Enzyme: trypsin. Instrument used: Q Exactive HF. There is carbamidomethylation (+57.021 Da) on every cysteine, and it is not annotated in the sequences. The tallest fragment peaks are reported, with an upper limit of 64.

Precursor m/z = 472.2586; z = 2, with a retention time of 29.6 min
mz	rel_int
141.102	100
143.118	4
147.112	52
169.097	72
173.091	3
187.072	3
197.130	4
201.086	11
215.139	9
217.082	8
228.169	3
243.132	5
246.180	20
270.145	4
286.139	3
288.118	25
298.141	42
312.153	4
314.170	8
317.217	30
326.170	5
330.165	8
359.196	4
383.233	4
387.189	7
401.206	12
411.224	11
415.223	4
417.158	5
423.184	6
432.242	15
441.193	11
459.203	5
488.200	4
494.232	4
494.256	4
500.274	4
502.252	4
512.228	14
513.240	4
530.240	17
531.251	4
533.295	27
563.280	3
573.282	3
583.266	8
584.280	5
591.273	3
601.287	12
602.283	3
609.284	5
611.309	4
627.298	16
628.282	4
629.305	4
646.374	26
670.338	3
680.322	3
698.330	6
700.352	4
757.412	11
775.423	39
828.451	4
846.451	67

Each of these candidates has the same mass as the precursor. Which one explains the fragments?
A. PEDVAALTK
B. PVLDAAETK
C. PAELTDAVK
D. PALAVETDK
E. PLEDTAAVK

Option C, PAELTDAVK.

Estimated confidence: very high
Peak labels: 141.102 a2, 147.112 y1, 169.097 b2, 173.091 internal AE-CO, 187.072 internal DA, 197.130 internal LT-H2O, 201.086 internal AE, 215.139 internal LT, 217.082 internal TD, 228.169 y2-H2O, 243.132 internal EL, 246.180 y2, 270.145 a3, 286.139 internal DAV, 288.118 internal TDA, 298.141 b3, 312.153 internal LTD-H2O, 314.170 internal AEL, 317.217 y3, 330.165 internal LTD, 387.189 internal TDAV, 411.224 b4, 415.223 y4-NH3, 432.242 y4, 459.203 internal ELTD, 494.256 b5-H2O, 533.295 y5, 609.284 b6-H2O, 627.298 b6, 646.374 y6, 670.338 a7, 680.322 b7-H2O, 698.330 b7, 757.412 y7-H2O, 775.423 y7, 828.451 y8-H2O, 846.451 y8